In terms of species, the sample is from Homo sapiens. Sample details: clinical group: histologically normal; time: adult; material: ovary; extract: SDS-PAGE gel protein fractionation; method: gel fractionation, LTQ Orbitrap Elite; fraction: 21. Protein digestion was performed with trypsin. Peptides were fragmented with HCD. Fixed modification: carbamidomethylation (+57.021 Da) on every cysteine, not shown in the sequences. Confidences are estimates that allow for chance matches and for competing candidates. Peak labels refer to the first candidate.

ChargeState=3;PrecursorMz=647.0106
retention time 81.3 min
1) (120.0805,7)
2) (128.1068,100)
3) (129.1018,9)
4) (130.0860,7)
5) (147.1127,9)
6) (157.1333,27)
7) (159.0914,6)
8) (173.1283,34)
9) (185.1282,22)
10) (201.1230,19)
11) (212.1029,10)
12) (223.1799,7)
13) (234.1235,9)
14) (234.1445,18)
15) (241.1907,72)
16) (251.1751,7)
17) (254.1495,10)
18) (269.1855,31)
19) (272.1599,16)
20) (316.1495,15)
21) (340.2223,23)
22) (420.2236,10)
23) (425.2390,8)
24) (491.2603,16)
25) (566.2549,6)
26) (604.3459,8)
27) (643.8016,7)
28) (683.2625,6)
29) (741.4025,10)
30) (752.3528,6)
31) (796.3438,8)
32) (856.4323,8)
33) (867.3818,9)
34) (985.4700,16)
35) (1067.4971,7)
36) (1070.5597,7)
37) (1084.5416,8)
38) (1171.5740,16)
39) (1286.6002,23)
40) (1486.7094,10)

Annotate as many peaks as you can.
128.1068 a1; 129.1018 y1-H2O; 130.0860 y1-NH3; 147.1127 y1; 157.1333 internal IA-CO; 159.0914 immonium W; 173.1283 internal LS-CO; 185.1282 internal IA; 201.1230 internal LS; 234.1445 y2; 241.1907 a2; 251.1751 b2-H2O; 254.1495 internal ALS-H2O; 269.1855 b2; 272.1599 internal ALS; 316.1495 internal SID; 340.2223 b3; 420.2236 y3; 491.2603 y4; 604.3459 y5; 643.8016 y11 2+; 741.4025 y6; 856.4323 y7; 985.4700 y8; 1084.5416 y9; 1171.5740 y10; 1286.6002 y11; 1486.7094 y13

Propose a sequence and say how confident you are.
[Acetyl]-LIALSIDSVEDHLAWSK
Confidence: 0.99

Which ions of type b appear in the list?
b2 and b3.

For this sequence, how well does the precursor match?
The m/z calculates to 647.0106, so the error is +0.1 ppm.

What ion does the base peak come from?
m/z 128.1068 is a1: the first residue (L), charge 1+, minus CO.

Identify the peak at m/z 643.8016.
The ion y11 2+ gives the peak at m/z 643.8016; it corresponds to the last 11 residues (DSVEDHLAWSK), charge 2+.